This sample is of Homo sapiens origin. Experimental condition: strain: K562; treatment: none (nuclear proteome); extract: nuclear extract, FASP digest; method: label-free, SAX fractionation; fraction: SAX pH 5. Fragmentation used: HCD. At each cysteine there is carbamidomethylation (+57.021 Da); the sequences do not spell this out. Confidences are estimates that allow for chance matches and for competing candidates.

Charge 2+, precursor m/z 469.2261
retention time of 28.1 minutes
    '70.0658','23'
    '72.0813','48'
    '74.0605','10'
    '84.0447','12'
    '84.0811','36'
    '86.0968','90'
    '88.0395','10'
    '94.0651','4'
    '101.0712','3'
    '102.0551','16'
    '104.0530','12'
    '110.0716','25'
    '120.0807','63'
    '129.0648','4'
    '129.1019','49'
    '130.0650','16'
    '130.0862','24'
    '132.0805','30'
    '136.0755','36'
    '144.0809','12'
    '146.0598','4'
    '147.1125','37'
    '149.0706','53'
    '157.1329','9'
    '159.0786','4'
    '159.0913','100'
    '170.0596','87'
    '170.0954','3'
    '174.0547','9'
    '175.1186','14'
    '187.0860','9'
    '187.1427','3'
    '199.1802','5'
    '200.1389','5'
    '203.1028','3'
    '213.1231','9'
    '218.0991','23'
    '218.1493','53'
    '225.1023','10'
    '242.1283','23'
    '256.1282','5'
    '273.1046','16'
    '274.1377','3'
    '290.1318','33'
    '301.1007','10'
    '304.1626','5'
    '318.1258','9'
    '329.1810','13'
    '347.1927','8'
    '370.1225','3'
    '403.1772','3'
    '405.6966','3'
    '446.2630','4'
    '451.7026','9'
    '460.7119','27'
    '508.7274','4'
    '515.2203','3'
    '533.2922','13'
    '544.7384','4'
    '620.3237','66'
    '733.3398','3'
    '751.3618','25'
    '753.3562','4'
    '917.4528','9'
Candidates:
  WMSSVEAK, probability 99%
Modified residues: none
Molecular formula: C41H64N10O13S
Theoretical neutral mass: 936.4375 Da
Mass error: +0.2 ppm
Protein's organism: Homo sapiens
Measured neutral mass: 936.438 Da
Residues whose order the peaks leave open: none
Annotation: 72.0813: imm(V) | 84.0447: imm(E-18) | 84.0811: imm(K-17) | 102.0551: imm(E) | 104.0530: imm(M) | 129.1019: y_1-18 | 130.0862: y_1-17 | 147.1125: y_1 | 159.0913: imm(W) | 200.1389: y_2-18 | 218.1493: y_2 | 256.1282: int. SSV-18 | 274.1377: int. SSV | 290.1318: a_2 | 318.1258: b_2 | 329.1810: y_3-18 | 347.1927: y_3 | 446.2630: y_4 | 460.7119: parent-17^2 | 533.2922: y_5 | 620.3237: y_6 | 751.3618: y_7